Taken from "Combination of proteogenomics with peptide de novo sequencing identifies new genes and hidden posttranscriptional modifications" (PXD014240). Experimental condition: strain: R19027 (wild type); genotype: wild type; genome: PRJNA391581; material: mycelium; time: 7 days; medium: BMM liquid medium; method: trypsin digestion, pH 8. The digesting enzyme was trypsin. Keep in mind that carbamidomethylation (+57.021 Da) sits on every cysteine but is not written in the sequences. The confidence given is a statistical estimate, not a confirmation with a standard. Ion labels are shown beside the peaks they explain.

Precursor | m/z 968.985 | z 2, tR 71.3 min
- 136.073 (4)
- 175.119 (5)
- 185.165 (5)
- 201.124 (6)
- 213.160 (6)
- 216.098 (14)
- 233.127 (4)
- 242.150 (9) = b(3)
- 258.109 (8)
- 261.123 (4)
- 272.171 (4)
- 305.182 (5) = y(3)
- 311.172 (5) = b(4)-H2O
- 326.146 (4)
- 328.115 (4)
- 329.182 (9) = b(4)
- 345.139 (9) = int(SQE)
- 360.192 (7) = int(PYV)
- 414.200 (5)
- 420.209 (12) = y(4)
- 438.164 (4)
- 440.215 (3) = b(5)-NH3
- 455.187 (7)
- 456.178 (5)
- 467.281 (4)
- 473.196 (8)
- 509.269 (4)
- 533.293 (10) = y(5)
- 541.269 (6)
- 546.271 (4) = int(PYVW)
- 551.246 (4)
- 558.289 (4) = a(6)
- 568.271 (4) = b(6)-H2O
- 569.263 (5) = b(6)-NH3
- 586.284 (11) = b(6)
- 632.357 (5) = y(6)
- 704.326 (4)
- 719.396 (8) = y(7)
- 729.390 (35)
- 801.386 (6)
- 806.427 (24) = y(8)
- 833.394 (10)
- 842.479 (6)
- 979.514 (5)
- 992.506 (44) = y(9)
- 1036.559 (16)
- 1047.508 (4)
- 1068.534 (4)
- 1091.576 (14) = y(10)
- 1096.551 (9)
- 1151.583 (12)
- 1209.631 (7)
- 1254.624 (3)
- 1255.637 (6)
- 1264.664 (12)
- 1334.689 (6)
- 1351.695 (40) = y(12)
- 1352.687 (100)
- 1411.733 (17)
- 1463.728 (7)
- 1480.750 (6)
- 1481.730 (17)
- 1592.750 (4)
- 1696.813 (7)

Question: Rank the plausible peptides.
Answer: GAISQEPYVWSSVIDASK, probability 99%